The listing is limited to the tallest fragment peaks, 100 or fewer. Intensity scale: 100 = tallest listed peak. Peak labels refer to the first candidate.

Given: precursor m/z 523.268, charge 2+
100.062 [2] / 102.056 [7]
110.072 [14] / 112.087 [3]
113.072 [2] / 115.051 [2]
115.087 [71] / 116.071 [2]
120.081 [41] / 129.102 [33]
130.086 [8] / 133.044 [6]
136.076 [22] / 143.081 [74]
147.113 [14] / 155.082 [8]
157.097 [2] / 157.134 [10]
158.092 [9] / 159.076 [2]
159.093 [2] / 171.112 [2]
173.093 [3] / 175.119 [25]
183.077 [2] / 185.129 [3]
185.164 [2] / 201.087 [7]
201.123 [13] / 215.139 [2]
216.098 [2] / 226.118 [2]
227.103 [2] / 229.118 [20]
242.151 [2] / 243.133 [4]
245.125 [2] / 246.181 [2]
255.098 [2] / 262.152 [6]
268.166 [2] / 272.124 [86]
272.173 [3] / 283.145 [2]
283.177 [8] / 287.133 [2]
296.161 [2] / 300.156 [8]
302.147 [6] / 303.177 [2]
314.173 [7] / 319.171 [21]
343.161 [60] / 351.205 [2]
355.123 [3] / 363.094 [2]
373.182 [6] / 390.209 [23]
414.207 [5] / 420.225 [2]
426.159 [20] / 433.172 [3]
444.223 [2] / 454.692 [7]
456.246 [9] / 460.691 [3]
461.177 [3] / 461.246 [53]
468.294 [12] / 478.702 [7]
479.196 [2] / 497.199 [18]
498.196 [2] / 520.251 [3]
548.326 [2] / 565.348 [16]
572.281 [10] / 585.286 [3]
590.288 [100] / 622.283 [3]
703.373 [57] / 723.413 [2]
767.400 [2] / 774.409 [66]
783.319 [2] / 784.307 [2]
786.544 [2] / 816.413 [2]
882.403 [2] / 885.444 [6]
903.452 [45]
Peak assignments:
* 175.119 = y1 +R
* 461.246 = y4 +QTG
* 590.288 = y5 +E
* 703.373 = y6 +L
* 774.409 = y7 +A
* 272.124 = b2 +[Acetyl]-TQ
* 343.161 = b3 +A
* 456.246 = b4 +L
* 585.286 = b5 +E
* 158.092 = y1-NH3
* 444.223 = y4-NH3
* 572.281 = y5-H2O
* 287.133 = y5-NH3^2+
* 885.444 = y8-NH3
* 255.098 = b2-NH3
* 116.071 = a1
* 157.134 = int AL-CO
* 159.076 = int TG
* 185.129 = int AL
* 215.139 = int LE-CO
* 243.133 = int LE
* 296.161 = int ALE-H2O
* 314.173 = int ALE
* 102.056 = immonium E
* 112.087 = immonium R-NH3
Peptide: [Acetyl]-TQALEQTGR
Reliability: 99%
Formula: C42H72N14O17
Monoisotopic mass: 1044.5200 Da
Share of listed intensity explained: 46%
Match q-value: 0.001

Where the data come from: The protease used was trypsin. Acquisition was done on Q Exactive.